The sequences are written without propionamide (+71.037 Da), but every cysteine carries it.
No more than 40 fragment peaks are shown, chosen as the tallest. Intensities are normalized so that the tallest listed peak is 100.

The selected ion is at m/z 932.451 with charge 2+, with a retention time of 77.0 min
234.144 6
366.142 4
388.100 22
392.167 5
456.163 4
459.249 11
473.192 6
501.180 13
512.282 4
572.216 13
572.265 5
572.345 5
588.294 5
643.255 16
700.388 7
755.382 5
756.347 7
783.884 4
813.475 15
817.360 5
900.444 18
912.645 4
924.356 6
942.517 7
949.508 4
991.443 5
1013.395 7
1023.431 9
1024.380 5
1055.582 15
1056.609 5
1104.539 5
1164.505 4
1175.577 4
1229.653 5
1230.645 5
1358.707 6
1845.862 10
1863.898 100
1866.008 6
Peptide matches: {"M(+15.99)MLDQCLELQLFHR": "possible", "MM(+15.99)LDQCLELQLFHR": "possible"}
Source protein: Spectrin alpha chain, non-erythrocytic 1 (SPTAN1, Q13813); Residues: 1439-1452; Protein's organism: Homo sapiens
Fragment assignments for the first candidate: 392.17 b3 | 459.25 y3 | 700.39 y5 | 813.48 y6 | 900.44 parent-CH4SO^2 | 942.52 y7 | 1055.58 y8 | 1164.51 b9 | 1229.65 y9 | 1863.90 parent

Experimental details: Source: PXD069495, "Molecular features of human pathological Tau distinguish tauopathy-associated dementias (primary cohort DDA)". Sampled organism(s): Homo sapiens. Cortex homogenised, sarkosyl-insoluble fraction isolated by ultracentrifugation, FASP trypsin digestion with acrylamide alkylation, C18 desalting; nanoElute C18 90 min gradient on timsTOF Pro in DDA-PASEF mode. The sample: material: cerebral cortex; clinical group: chronic traumatic encephalopathy; extract: sarkosyl-insoluble fraction. The peptides come from proteins digested with trypsin. Source instrument: timsTOF Pro.